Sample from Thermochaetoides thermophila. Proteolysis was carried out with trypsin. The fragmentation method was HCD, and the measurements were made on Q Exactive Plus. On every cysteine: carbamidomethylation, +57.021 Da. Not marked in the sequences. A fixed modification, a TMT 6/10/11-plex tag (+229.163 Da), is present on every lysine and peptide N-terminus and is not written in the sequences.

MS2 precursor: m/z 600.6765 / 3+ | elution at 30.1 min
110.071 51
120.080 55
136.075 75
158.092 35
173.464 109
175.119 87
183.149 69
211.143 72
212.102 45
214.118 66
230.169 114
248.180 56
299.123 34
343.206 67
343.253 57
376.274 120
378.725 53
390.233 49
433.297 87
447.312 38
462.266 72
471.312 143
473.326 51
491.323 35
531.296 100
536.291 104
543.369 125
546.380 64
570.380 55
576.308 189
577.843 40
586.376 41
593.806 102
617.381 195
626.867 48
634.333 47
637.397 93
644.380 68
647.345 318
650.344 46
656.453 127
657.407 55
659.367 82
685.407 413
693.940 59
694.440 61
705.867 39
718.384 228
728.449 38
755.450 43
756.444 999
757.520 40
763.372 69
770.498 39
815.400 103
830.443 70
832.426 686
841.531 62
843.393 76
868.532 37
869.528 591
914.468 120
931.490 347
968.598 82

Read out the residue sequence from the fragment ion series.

Precursor m/z 600.6765, charge 3+, neutral mass 1799.008 Da.

Reading the y ions from the C-terminus, with water plus a proton (19.018) as the start:
y1 175.119: +156.101 = R
y 462.266: +287.147 = a mass that would fit M + R
y 576.308: +114.042 = N
y 647.345: +71.037 = A
y 718.384: +71.039 = A
y 832.426: +114.042 = N
y 931.490: +99.064 = V
Step from the last y ion to MH+: 868.52 = a stretch of undetermined residues

b series | from N-terminus | start H+ (1.007):
b1 343.253: +342.246 = L/I with the terminal +229.16
b2 471.312: +128.059 = Q
b3 570.380: +99.068 = V
b4 685.407: +115.027 = D
b5 756.444: +71.037 = A
b6 869.528: +113.084 = L/I
b7 968.598: +99.070 = V

That gives LQVDALVNAAN[gap 287.147]R; these steps do not settle the rest. L = Leu or Ile.

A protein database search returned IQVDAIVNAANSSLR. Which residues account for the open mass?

SSL weighs 287.148, for the gap of 287.147.
Calculated mass 1799.010 Da; observed 1799.008 Da.

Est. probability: 99%
Fragment assignments: 158.09 y(1)-NH3, 175.12 y(1), 214.12 int(VN), 230.17 cleaved tag, 343.25 b(1), 462.27 y(4), 471.31 b(2), 570.38 b(3), 576.31 y(5), 647.35 y(6), 685.41 b(4), 718.38 y(7), 728.45 a(5), 756.44 b(5), 815.40 y(8)-NH3, 832.43 y(8), 841.53 a(6), 869.53 b(6), 914.47 y(9)-NH3, 931.49 y(9), 968.60 b(7)